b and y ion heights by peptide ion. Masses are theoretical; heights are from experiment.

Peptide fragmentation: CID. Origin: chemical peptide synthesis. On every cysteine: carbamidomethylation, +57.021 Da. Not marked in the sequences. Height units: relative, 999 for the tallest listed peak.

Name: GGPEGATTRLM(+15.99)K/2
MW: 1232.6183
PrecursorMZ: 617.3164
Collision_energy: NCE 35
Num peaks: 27
212.103 55 b3+
294.148 77 y2+
341.146 97 b4+
383.218 15 y6++
398.167 42 b5+
407.232 115 y3+
414.204 10 b9++
418.737 13 y7++
447.247 119 y8++
469.204 132 b6+
470.746 41 b10++
511.769 76 y9++
544.264 136 b11++
560.295 999 y10++
563.333 160 y4+
570.252 93 b7+
588.806 27 y11++
664.381 305 y5+
671.299 13 b8+
765.429 542 y6+
827.401 214 b9+
836.466 287 y7+
893.487 727 y8+
940.485 292 b10+
1022.530 87 y9+
1087.520 219 b11+
1119.583 4 y10+

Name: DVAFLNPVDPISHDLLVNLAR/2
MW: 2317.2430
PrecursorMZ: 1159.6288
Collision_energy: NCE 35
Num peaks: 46
359.240 4 y3+
433.208 43 b4+
473.283 58 y4+
546.292 50 b5+
569.322 8 y10++
572.352 54 y5+
660.335 55 b6+
674.391 99 y12++
685.436 48 y6+
703.359 1 b13++
731.904 39 y13++
757.388 29 b7+
781.438 13 y14++
798.520 151 y7+
817.415 1 b15++
829.965 330 y15++
856.456 25 b8+
873.957 3 b16++
886.986 198 y16++
913.547 100 y8+
943.528 97 y17++
971.483 52 b9+
980.512 2 b18++
1017.063 131 y18++
1037.054 6 b19++
1050.605 119 y9+
1052.581 120 y19++
1068.536 3 b10+
1072.573 2 b20++
1102.115 135 y20++
1137.637 191 y10+
1181.620 9 b11+
1250.722 20 y11+
1268.652 6 b12+
1347.774 999 y12+
1405.711 16 b13+
1462.801 223 y13+
1520.738 59 b14+
1561.870 42 y14+
1633.822 23 b15+
1658.922 440 y15+
1746.906 31 b16+
1772.965 109 y16+
1845.974 41 b17+
1886.049 19 y17+
1960.017 8 b18+

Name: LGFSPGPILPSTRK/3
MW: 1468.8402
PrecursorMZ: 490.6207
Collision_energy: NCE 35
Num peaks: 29
147.113 1 y1+
171.113 67 b2+
246.150 1 y4++
294.677 82 y5++
303.214 2 y2+
318.181 59 b3+
351.219 14 y6++
404.262 6 y3+
405.213 118 b4+
456.287 15 y8++
484.798 25 y9++
491.294 1 y4+
502.266 6 b5+
533.324 725 y10++
559.287 8 b6+
576.840 398 y11++
588.346 140 y5+
650.375 999 y12++
656.340 11 b7+
662.375 7 b13++
678.885 818 y13++
701.430 14 y6+
769.424 38 b8+
814.515 2 y7+
882.508 15 b9+
911.567 2 y8+
968.589 1 y9+
1065.641 1 y10+
1066.593 1 b11+

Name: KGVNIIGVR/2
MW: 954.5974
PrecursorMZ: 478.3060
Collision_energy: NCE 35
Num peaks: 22
175.119 89 y1+
186.124 23 b2+
200.121 4 b4++
274.187 15 y2+
279.192 2 y5++
285.192 47 b3+
313.205 4 b6++
331.209 200 y3+
336.214 4 y6++
341.716 9 b7++
391.250 2 b8++
399.235 15 b4+
414.259 5 y8++
444.293 388 y4+
512.319 72 b5+
557.377 184 y5+
625.403 70 b6+
671.420 363 y6+
682.425 29 b7+
770.488 169 y7+
781.493 97 b8+
827.510 999 y8+

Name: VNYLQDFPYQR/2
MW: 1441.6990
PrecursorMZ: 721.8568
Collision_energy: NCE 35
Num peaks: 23
214.119 37 b2+
303.178 23 y2+
377.182 235 b3+
413.198 138 y6++
466.241 84 y3+
477.227 36 y7++
490.266 870 b4+
533.769 29 y8++
563.294 845 y4+
615.301 129 y9++
618.325 999 b5+
672.323 189 y10++
710.362 459 y5+
733.352 112 b6+
825.389 615 y6+
880.420 374 b7+
953.448 675 y7+
977.473 35 b8+
1066.532 173 y8+
1140.536 48 b9+
1229.595 113 y9+
1268.595 86 b10+
1343.638 5 y10+

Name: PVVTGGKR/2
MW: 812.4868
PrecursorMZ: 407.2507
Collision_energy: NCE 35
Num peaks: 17
175.119 69 y1+
197.128 392 b2+
209.132 3 y4++
296.197 152 b3+
303.214 16 y2+
309.190 182 y6++
320.195 8 b7++
358.724 105 y7++
360.235 36 y3+
397.245 134 b4+
417.257 185 y4+
454.266 13 b5+
511.287 9 b6+
518.305 466 y5+
617.373 999 y6+
639.382 52 b7+
716.441 78 y7+